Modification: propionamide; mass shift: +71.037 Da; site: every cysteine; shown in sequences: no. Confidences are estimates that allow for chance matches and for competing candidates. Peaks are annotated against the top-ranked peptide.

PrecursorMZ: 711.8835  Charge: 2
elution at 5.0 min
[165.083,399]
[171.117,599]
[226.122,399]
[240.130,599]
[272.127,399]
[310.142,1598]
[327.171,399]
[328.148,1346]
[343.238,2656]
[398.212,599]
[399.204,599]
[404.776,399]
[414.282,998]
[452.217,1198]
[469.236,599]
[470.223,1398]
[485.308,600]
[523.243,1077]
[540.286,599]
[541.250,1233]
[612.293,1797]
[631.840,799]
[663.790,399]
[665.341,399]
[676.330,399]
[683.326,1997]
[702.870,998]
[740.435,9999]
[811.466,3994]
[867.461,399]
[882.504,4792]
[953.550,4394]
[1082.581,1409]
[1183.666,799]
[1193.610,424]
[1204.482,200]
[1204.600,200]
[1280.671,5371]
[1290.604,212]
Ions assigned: {"y(3)": 343.238, "y(5)": 485.308, "y(8)": 740.435, "y(9)": 811.466, "y(10)": 882.504, "y(11)": 953.550, "y(12)": 1082.581, "y(14)": 1280.671, "b(3)": 240.130, "b(5)": 470.223, "b(7)": 612.293, "b(8)": 683.326, "y(14)-H2O^2": 631.840, "b(5)-H2O": 452.217, "b(6)-H2O": 523.243, "prec-H2O^2": 702.870, "int(PTE-H2O)": 310.142, "int(PTE)": 328.148}
Hits: {"AAPTEAAAPSAAAPVK": 0.99}
Mods: none; Monoisotopic mass: 1421.7514 Da; Precursor mass error: +0.7 ppm; Matched intensity: 81%; Bond coverage: 9 of 15; Source protein: Titin (A0A8P4FY84); Location: 3363-3378; Neutral mass: 1421.752 Da; Order taken from the database: P9-A11, P14-K16

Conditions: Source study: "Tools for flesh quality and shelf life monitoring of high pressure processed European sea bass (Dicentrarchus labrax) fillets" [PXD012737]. Organism of origin: Dicentrarchus labrax. Recorded for this sample: run type: pooled QC. The digestion used trypsin. Instrument used: TripleTOF 5600.